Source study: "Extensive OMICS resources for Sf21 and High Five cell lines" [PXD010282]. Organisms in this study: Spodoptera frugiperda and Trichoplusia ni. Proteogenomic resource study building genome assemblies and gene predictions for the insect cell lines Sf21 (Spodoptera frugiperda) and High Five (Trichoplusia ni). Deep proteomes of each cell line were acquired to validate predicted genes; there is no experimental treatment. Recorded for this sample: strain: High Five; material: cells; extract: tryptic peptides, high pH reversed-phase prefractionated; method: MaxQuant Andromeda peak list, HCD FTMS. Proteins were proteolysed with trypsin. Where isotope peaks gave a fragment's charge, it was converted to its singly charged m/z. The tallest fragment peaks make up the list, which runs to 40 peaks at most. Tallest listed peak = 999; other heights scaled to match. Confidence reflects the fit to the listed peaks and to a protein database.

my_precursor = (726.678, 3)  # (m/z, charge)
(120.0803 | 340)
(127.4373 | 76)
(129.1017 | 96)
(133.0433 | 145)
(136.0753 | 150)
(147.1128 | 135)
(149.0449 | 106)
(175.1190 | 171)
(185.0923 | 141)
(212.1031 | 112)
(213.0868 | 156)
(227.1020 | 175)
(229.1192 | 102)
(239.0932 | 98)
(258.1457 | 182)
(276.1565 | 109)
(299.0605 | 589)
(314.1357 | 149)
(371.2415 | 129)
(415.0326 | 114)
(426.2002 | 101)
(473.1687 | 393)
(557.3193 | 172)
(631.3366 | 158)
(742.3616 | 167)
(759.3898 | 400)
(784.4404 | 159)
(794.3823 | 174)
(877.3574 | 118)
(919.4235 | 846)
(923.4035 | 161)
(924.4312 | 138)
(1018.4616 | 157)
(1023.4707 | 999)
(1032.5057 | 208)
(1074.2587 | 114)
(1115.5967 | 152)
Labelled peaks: 147.1128 is y1, 276.1565 is y2, 631.3366 is y6, 759.3898 is y7, 919.4235 is y8, 1032.5057 is y9, 1018.4616 is b9, 258.1457 is y2-H2O, 742.3616 is y7-NH3, 129.1017 is a2, 473.1687 is int PEMD, 120.0803 is immonium F, 133.0433 is immonium C(cam)
Best match: VGLPEMDFEQLC(+57.02)QNAAVEK
Probability: 90%
Competing matches: -
PTMs: carbamidomethylation on C12
Theoretical neutral mass: 2177.0133 Da
Explained intensity: 42%
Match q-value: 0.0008
From protein: long-chain-fatty-acid--CoA ligase (LOC113493061, A0A7E5VEC6)
Position in protein: 641-659
Protein's organism: Trichoplusia ni
Residues whose order the peaks leave open: V1-E9, N14-V17